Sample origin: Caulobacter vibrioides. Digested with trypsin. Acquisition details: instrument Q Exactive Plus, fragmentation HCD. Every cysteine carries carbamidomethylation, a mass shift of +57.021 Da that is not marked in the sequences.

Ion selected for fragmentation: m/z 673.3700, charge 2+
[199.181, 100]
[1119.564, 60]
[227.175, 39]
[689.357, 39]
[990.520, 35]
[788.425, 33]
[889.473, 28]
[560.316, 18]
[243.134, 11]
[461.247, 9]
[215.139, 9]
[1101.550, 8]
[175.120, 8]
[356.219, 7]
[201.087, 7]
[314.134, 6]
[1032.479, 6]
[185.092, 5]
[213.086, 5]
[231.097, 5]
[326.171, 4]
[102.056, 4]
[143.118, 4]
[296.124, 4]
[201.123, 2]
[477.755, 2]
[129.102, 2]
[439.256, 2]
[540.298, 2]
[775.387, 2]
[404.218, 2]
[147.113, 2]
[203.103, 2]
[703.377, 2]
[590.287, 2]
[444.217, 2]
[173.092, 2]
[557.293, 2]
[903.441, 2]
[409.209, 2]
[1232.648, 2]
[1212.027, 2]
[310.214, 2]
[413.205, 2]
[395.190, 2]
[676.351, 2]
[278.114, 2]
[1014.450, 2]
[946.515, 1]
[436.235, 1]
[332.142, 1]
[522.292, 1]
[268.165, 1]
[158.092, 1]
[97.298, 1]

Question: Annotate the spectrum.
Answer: E immonium at 102.056, y1-NH3 at 158.092, int. TA at 173.092, y1 at 175.120, int. TT-H2O at 185.092, a2 at 199.181, int. TV at 201.123, int. TT at 203.103, int. ET-H2O at 213.086, int. IE-CO at 215.139, b2 at 227.175, int. ET at 231.097, int. IE at 243.134, b3 at 356.219, y8-H2O++ at 436.235, b4-H2O at 439.256, y4-NH3 at 444.217, y4 at 461.247, b5-H2O at 540.298, y5 at 560.316, y6 at 689.357, y7 at 788.425, y8 at 889.473, y9 at 990.520, y10-H2O at 1101.550, y10 at 1119.564, y11 at 1232.648

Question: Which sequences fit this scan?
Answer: LIETTVEVNTAR
Confidence: 99%

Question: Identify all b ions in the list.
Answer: b2 and b3.

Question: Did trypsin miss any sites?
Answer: Zero.